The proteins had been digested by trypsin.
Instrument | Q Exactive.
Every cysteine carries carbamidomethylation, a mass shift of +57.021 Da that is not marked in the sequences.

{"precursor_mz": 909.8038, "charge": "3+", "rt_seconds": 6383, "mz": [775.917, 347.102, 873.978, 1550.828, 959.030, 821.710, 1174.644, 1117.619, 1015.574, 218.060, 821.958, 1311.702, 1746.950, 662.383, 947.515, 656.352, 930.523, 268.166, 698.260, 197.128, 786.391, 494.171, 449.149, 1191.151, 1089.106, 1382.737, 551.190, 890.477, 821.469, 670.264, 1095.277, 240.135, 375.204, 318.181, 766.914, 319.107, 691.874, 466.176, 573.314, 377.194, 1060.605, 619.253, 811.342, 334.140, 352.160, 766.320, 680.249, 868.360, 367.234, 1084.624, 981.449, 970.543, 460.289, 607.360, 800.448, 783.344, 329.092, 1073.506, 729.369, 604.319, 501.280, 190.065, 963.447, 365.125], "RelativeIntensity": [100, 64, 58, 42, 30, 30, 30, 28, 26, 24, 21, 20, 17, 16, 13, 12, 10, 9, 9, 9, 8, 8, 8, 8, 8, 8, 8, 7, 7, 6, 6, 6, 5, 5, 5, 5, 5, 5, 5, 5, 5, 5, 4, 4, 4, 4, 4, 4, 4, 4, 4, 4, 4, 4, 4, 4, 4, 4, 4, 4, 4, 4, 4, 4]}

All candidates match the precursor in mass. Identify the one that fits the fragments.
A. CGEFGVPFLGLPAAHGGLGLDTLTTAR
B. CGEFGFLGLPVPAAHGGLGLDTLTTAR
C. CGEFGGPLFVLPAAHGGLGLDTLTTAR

B fits best.

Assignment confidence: confident
Peak identities: 662.383 [y(6)] | 947.515 [y(9)] | 1060.605 [y(10)] | 1117.619 [y(11)] | 1174.644 [y(12)] | 1311.702 [y(13)] | 656.352 [y(13)^2] | 1382.737 [y(14)] | 691.874 [y(14)^2] | 1550.828 [y(16)] | 775.917 [y(16)^2] | 1746.950 [y(18)] | 873.978 [y(18)^2] | 930.523 [y(19)^2] | 959.030 [y(20)^2] | 1015.574 [y(21)^2] | 1089.106 [y(22)^2] | 1191.151 [y(24)^2] | 218.060 [b(2)] | 347.102 [b(3)] | 494.171 [b(4)] | 551.190 [b(5)] | 698.260 [b(6)] | 811.342 [b(7)] | 868.360 [b(8)] | 981.449 [b(9)] | 766.914 [y(16)-18^2] | 329.092 [b(3)-18] | 680.249 [b(6)-18] | 963.447 [b(9)-18] | 190.065 [a(2)] | 319.107 [a(3)] | 466.176 [a(4)] | 670.264 [a(6)] | 783.344 [a(7)] | 197.128 [int(PV)] | 240.135 [int(PAA)] | 268.166 [int(GLP)] | 318.181 [int(GFL)] | 334.140 [int(GEF)] | 367.234 [int(GLPV)] | 375.204 [int(GFLG)] | 377.194 [int(PAAH)] | 573.314 [int(PVPAAH)]